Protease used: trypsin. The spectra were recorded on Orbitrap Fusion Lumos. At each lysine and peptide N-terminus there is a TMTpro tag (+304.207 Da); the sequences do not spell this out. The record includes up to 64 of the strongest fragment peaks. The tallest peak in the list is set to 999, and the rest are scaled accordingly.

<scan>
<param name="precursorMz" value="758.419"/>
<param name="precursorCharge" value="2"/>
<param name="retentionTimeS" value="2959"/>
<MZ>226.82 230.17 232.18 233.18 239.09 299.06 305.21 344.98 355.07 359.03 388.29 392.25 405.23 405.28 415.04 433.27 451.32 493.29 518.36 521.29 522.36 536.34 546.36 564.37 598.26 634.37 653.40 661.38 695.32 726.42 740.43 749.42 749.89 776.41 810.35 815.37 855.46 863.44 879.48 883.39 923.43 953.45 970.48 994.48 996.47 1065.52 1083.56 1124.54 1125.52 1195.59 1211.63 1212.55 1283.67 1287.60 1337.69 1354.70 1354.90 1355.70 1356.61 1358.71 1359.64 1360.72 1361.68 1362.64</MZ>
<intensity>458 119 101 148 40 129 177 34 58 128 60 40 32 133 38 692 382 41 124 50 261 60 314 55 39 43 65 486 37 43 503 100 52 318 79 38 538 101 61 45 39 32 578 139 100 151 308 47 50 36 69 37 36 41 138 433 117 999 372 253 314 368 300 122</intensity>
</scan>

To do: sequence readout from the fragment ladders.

The precursor ion at m/z 758.419 carries charge 2+, so its neutral mass is 1514.823 Da.

y series (read from the C-terminus; start 19.018, water plus a proton):
y1 451.32: +432.30 = K(+304.21)
y2 522.36: +71.04 = A
y3 653.40: +131.04 = M
y4 740.43: +87.03 = S
y5 855.46: +115.03 = D
y6 970.48: +115.02 = perhaps D
y7 1083.56: +113.08 = L/I
Step from the final y ion to the whole peptide (MH+): 432.27 = Q with the terminal +304.21

b ladder (N-terminus first), start = proton (1.007):
b1 433.27: +432.26 = Q with the terminal +304.21
b2 546.36: +113.09 = L/I
b3 661.38: +115.02 = perhaps D
b4 776.41: +115.03 = D
b5 863.44: +87.03 = S
b6 994.48: +131.04 = M
b7 1065.52: +71.04 = A
Subtract the last b ion from the whole peptide (MH+, less water): 432.30 = K(+304.21)

What the steps support is QL<115.02>DSMAK; they leave the rest open. L stands for leucine or isoleucine, which have the same mass.

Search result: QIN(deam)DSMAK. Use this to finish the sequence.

- N(deam): calculated 115.027, observed 115.02
The peptide's calculated mass is 1514.826 Da.

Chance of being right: 0.99
Peak assignments:
mz,ion
433.27,b1
970.48,y6
855.46,y5
740.43,y4
661.38,b3
451.32,y1
776.41,b4
546.36,b2
1083.56,y7
522.36,y2
305.21,intact tag
1065.52,b7
994.48,b6
405.28,a1
518.36,a2
863.44,b5
749.42,p-H2O++
653.40,y3
953.45,y6-NH3